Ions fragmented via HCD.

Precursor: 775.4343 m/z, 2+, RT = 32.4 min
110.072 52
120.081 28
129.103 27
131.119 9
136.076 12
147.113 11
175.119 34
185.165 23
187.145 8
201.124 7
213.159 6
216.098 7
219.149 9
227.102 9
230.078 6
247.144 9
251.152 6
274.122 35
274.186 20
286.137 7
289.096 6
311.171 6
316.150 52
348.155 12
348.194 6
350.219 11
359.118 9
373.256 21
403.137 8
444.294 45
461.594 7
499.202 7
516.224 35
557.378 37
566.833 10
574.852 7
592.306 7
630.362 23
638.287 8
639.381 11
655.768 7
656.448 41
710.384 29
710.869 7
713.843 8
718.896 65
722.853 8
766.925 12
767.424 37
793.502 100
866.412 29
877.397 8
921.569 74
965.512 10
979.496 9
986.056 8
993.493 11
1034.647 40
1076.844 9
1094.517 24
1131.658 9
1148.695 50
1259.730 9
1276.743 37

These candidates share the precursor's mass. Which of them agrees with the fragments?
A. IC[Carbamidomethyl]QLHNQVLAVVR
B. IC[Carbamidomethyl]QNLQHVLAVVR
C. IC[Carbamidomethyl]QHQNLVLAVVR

IC[Carbamidomethyl]QNLQHVLAVVR, option B. Matched b and y ions per candidate: 12 for A, 16 for B and 12 for C.

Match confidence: secure
Ion assignments:
- immonium H, 110.072
- y1, 175.119
- internal VL-CO, 185.165
- internal VL, 213.159
- b2, 274.122
- y2, 274.186
- internal C[Carbamidomethyl]Q, 289.096
- internal HVL, 350.219
- y3, 373.256
- internal C[Carbamidomethyl]QN, 403.137
- y4, 444.294
- b4-NH3, 499.202
- b4, 516.224
- y5, 557.378
- y10^2+, 574.852
- y11-NH3^2+, 630.362
- y6, 656.448
- y12-NH3^2+, 710.384
- y12^2+, 718.896
- precursor-NH3^2+, 766.925
- y7, 793.502
- b7-NH3, 877.397
- y8, 921.569
- b8, 993.493
- y9, 1034.647
- y10-NH3, 1131.658
- y10, 1148.695
- y11-NH3, 1259.730
- y11, 1276.743